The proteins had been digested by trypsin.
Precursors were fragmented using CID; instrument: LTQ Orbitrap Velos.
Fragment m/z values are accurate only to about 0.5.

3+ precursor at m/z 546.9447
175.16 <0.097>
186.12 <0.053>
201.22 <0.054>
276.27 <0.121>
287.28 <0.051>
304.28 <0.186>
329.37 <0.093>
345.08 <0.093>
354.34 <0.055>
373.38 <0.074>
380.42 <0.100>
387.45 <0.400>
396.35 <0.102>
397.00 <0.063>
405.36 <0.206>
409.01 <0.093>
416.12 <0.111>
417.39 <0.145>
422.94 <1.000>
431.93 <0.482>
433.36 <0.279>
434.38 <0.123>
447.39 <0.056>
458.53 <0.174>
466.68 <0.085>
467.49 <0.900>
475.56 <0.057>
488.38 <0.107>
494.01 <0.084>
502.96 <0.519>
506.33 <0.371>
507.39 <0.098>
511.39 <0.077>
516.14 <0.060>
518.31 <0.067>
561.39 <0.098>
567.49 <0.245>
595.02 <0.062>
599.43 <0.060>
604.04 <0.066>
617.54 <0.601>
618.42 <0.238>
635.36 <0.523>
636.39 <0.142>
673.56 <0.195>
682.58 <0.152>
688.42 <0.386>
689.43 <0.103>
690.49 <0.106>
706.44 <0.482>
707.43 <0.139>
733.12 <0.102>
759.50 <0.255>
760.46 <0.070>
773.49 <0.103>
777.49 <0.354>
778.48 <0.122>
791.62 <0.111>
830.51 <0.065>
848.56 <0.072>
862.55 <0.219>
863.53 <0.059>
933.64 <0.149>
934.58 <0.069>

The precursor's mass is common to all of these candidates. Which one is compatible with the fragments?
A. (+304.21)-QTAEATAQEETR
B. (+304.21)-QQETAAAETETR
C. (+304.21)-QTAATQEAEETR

(+304.21)-QQETAAAETETR, choice B. Matched ions (b and y): 7 for A, 16 for B and 8 for C.

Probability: 99%
Matched peaks:
mz,ion
175.16,y1
276.27,y2
506.33,y4
635.36,y5
706.44,y6
777.49,y7
848.56,y8
475.56,y9(2+)
604.04,y11(2+)
433.36,b1
561.39,b2
690.49,b3
791.62,b4
862.55,b5
431.93,b5(2+)
933.64,b6
467.49,b6(2+)
502.96,b7(2+)
567.49,b8(2+)
682.58,b10(2+)
733.12,b11(2+)
488.38,y4-H2O
759.50,y7-H2O
380.42,y7-H2O(2+)
830.51,y8-H2O
595.02,y11-H2O(2+)
773.49,b4-H2O
458.53,b6-H2O(2+)
494.01,b7-H2O(2+)
405.36,y3 or a1
507.39,y4+i
636.39,y5+i
707.43,y6+i
778.48,y7+i
863.53,b5+i
934.58,b6+i